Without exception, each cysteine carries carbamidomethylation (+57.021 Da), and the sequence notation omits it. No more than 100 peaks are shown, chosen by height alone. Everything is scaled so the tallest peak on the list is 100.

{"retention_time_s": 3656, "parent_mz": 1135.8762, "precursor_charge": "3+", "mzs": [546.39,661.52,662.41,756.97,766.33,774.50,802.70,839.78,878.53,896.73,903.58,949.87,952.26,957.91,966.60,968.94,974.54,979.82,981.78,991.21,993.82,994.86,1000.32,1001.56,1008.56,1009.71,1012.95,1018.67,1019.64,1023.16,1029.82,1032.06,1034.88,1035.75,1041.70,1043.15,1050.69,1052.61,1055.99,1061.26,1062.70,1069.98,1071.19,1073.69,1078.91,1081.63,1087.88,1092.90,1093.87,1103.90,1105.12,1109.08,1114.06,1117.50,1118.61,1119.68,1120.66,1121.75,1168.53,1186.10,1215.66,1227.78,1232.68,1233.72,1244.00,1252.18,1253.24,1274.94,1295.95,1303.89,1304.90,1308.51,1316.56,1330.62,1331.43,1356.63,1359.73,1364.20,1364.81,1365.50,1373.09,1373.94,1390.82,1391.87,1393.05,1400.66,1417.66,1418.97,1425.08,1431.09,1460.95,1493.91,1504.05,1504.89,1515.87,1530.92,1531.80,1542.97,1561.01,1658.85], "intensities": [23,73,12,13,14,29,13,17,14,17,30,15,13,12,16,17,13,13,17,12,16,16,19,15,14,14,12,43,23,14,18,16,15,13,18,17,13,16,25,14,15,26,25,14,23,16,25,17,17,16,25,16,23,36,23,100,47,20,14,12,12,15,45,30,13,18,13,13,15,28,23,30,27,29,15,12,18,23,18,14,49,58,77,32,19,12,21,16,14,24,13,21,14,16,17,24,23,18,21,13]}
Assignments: 546.39 y5, 661.52 y6, 774.50 y7, 903.58 y8, 1018.67 y9, 1119.68 y10, 1232.68 y11, 1303.89 y12, 1390.82 y13, 1504.05 y14, 974.54 b10, 1330.62 b13, 1417.66 b14, 1530.92 b15, 1658.85 b16, 952.26 b18^2, 1008.56 b19^2, 1087.88 b21^2, 1252.18 b24^2, 1373.09 b26^2, 1431.09 b27^2, 1515.87 b29^2, 662.41 y6 M+1, 1019.64 y9 M+1, 1120.66 y10 M+1, 1233.72 y11 M+1, 1304.90 y12 M+1, 1331.43 b13 M+1, 1391.87 y13 M+1, 1504.89 y14 M+1, 1531.80 b15 M+1
Match: GNTGTQDKATDLQSIQDEISALTDEIDGISNR
Match confidence: very high
Mods: none
Chemical formula: C138H229N41O59
Calculated mass: 3404.6179 Da
Error: -3.3 ppm
Cleavages seen: 16 of 31
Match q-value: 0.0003
Source protein: Flagellin (hag, P02968)
Location: 98-129
Taxon: Bacillus subtilis
Neutral mass: 3404.607 Da
Peptide ends: one end was not made by the enzyme
Stretches of unproven order: G1-T10, D11-Q13, D17-E18, G28-I29, S30-R32

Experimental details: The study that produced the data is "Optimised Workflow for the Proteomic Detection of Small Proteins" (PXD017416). In terms of species, the sample is from Bacillus subtilis subsp. subtilis str. 168. The sample: strain: 168 trp+; material: cells (intracellular proteins); extract: Arg-C digest; method: LTQ Orbitrap Elite, CID. Method used for fragmentation: CID. Fragments were measured at unit resolution, so match them within 0.5 m/z.